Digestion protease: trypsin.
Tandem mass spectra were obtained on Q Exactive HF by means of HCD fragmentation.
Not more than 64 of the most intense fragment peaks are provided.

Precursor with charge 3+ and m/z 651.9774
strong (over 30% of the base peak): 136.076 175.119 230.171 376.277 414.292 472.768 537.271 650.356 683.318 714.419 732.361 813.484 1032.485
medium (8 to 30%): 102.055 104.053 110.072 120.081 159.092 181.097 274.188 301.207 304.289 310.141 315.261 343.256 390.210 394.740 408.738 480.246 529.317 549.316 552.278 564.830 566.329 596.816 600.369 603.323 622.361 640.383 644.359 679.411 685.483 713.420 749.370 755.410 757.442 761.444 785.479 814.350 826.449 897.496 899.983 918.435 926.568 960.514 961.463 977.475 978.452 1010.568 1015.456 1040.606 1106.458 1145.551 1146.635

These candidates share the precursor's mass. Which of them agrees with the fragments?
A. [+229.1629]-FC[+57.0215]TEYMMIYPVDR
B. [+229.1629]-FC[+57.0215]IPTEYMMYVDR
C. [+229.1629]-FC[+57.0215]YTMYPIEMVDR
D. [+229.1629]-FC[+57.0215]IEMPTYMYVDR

Best fit: B
The counts of b and y ions that match are 2 for A, 7 for B, 2 for C and 5 for D.

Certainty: 99%
Fragment ions:
y1: 175.119
b3: 650.356
imm. Y: 136.076
intact tag: 230.171
b2: 537.271
y5: 683.318
y4: 552.278
imm. F: 120.081
y6: 814.350
a3: 622.361
imm. M: 104.053
y8: 1106.458
imm. E: 102.055